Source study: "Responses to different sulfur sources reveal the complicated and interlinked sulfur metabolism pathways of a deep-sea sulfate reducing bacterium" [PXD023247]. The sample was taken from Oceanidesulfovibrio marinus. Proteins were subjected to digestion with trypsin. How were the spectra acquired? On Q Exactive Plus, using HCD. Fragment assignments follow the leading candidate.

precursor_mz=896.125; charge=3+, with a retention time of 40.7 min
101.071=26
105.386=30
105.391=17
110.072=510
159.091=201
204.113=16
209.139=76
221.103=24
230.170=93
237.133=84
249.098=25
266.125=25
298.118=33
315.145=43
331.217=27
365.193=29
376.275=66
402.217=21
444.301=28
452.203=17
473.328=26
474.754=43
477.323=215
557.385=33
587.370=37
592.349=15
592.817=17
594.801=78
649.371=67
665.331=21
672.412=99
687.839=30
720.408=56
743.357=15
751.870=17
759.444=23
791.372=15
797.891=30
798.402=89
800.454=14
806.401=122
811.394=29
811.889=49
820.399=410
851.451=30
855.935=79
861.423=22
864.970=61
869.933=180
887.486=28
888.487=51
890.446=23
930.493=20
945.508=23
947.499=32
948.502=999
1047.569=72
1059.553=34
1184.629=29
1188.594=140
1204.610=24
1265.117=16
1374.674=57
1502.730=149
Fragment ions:
376.275 → y1 +K[+229.1629]
477.323 → y2 +T
592.349 → y3 +D
649.371 → y4 +G
720.408 → y5 +A
851.451 → y6 +M
948.502 → y7 +P
474.754 → y7++
1047.569 → y8 +V
1184.629 → y9 +H
592.817 → y9++
331.217 → b1 +[+229.1629]-T
444.301 → b2 +L
557.385 → b3 +L
672.412 → b4 +D
759.444 → b5 +S
888.487 → b6 +E
945.508 → b7 +G
1059.553 → b8 +N
1188.594 → b9 +E
1374.674 → b10 +W
1502.730 → b11 +Q
820.399 → b12++ +H
869.933 → b13++ +V
930.493 → y7-H2O
811.394 → b12-H2O++
811.889 → b12-NH3++
861.423 → b13-NH3++
890.446 → precursor-NH3+++
209.139 → int(HV-CO)
237.133 → int(HV)
266.125 → int(QH)
315.145 → int(WQ)
365.193 → int(QHV)
452.203 → int(WQH)
101.071 → imm. Q
110.072 → imm. H
159.091 → imm. W
230.170 → whole tag
Call: [+229.1629]-TLLDSEGNEWQHVPMAGDTK[+229.1629] [0.99]
Formula: C111[13C]8H186N28[15N]2O38S; Calculated mass: 2685.3474 Da; Cleavages seen: 19 of 19; Cleavage: one end was not made by the enzyme; Residues the ladder does not order: none